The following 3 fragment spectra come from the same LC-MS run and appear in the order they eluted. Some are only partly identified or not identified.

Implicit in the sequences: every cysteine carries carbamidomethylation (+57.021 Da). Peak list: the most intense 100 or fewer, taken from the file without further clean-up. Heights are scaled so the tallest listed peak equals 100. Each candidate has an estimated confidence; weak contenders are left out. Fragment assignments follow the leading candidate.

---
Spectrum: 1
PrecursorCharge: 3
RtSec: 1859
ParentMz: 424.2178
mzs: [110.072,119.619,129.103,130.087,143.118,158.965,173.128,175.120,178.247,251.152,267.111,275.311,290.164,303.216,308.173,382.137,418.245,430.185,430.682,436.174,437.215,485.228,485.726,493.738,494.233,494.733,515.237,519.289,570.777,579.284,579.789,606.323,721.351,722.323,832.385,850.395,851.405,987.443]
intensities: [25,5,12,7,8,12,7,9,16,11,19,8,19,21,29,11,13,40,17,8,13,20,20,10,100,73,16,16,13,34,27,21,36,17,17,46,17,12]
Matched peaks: imm H 110.072; y(1)-H2O 129.103; y(1)-NH3 130.087; a(2) 143.118; IH internal 251.152; HE internal 267.111; y(2) 303.216; GIH internal 308.173; HED internal 382.137; y(3) 418.245; GIHE internal 437.215; y(8)-H2O 2+ 485.228; y(8)-H2O 2+ M+1 485.726; y(8) 2+ 494.233; y(8) 2+ M+1 494.733; y(4) 519.289; y(10)-NH3 2+ 570.777; y(10) 2+ 579.284; y(10) 2+ M+1 579.789; y(5) 606.323; y(6) 721.351; y(7)-H2O 832.385; y(7) 850.395; y(7) M+1 851.405; y(8) 987.443
Likeliest peptide: LGIHEDSTN[Deamidated]RK, 99%
Mass error: +0.2 ppm | Explained intensity: 77% | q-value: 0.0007 | Organism: Caenorhabditis elegans

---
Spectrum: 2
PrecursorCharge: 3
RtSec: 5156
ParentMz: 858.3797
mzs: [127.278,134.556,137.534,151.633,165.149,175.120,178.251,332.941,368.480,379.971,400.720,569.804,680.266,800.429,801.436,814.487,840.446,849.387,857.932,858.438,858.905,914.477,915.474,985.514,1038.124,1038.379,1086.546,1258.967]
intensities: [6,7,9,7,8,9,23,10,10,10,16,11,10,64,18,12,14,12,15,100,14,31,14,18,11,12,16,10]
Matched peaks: y(1) 175.120; y(7) 2+ 400.720; y(7) 800.429; y(7) M+1 801.436; y(8) 914.477; y(8) M+1 915.474; y(9) 985.514; y(10) 1086.546
Likeliest peptide: GAGGFGSTGESTM[Oxidation]NSETANPATNLER isolated at M+1, 60%

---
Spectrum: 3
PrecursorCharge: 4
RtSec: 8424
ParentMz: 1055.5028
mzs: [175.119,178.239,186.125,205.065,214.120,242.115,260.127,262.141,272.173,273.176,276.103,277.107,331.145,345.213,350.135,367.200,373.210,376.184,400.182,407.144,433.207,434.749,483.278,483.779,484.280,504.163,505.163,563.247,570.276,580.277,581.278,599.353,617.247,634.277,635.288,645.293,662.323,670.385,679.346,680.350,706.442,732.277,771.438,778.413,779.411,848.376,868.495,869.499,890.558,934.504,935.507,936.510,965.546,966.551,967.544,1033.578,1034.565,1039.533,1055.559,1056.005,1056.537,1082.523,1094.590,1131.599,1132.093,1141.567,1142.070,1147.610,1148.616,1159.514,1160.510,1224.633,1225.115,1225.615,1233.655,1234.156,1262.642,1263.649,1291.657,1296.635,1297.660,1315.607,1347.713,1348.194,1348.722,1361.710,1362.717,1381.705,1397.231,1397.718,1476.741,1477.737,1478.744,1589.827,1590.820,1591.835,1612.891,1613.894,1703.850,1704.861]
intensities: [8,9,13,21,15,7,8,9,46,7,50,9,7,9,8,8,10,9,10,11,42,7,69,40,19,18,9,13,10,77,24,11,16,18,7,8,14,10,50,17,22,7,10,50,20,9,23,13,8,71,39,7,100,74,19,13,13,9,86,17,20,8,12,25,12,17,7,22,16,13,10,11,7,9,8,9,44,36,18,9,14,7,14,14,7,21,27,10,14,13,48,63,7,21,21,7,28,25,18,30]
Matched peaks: y(1) 175.119; a(2) 186.125; b(2) 214.120; SAT-H2O internal 242.115; SAT internal 260.127; y(2) 272.173; y(2) M+1 273.176; GEY internal 350.135; PPTA internal 367.200; b(4) 400.182; y(8) 2+ 434.749; y(9) 2+ 483.278; y(9) 2+ M+1 483.779; y(9) 2+ M+2 484.280; b(5) 563.247; y(5) 599.353; b(6)-NH3 645.293; b(6) 662.323; y(6) 670.385; y(7) 771.438; y(8) 868.495; y(8) M+1 869.499; y(9) 965.546; y(9) M+1 966.551; y(10) 1094.590; y(20) 2+ 1131.599; y(20) 2+ M+1 1132.093; y(22) 2+ 1224.633; y(26) 2+ 1381.705
Likeliest peptide: NVGEYVCSATNDFGTGVADPVRLEVTEDQ[Deamidated]EPPTAVVEPR, 35%

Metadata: Organism: Caenorhabditis elegans. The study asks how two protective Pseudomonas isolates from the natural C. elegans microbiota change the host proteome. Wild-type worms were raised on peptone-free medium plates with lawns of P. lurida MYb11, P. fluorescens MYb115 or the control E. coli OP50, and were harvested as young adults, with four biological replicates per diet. Sample conditions: material: whole body; genotype: wild type; treatment: Pseudomonas lurida MYb11; time: 12 h post L4 (young adult); medium: peptone-free medium plates. The enzyme used for digestion was trypsin. Instrument used: Orbitrap Fusion Lumos. Fragmentation used: HCD.